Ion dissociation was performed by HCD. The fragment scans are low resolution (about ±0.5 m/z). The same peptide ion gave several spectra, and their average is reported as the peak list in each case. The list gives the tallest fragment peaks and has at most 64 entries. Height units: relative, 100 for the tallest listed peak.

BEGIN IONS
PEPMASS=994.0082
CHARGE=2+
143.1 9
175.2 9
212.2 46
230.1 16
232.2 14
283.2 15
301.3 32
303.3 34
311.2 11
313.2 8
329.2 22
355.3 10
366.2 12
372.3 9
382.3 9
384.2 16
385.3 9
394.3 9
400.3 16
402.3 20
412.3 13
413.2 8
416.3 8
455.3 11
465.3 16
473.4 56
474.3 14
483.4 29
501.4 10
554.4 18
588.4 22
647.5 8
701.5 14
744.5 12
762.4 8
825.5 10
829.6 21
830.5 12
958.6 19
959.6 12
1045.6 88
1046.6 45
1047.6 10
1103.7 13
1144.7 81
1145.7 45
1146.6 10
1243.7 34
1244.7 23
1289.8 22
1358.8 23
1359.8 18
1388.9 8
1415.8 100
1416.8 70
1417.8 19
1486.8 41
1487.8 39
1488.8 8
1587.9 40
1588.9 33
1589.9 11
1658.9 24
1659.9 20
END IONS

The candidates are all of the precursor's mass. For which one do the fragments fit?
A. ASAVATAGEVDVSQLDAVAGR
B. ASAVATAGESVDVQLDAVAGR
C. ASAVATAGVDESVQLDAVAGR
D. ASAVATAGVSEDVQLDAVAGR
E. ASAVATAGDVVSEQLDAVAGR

Answer: E (ASAVATAGDVVSEQLDAVAGR).

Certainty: very high, 99%
Ions assigned:
y1: 175.2
b3-H2O: 212.2
b3: 230.1
y2: 232.2
a4: 301.3
y3: 303.3
b4-H2O: 311.2
b4: 329.2
a5: 372.3
b5-H2O: 382.3
y4-H2O: 384.2
b5: 400.3
y4: 402.3
y5-H2O: 455.3
y5: 473.4
y5 iso1: 474.3
b6-H2O: 483.4
b6: 501.4
b7-H2O: 554.4
y6: 588.4
y7: 701.5
b9: 744.5
b10-H2O: 825.5
y8: 829.6
y8 iso1: 830.5
y9: 958.6
y9 iso1: 959.6
y10: 1045.6
y10 iso1: 1046.6
y11: 1144.7
y11 iso1: 1145.7
y12: 1243.7
y12 iso1: 1244.7
y13: 1358.8
y13 iso1: 1359.8
y14: 1415.8
y14 iso1: 1416.8
y15: 1486.8
y15 iso1: 1487.8
y16: 1587.9
y16 iso1: 1588.9
y17: 1658.9
y17 iso1: 1659.9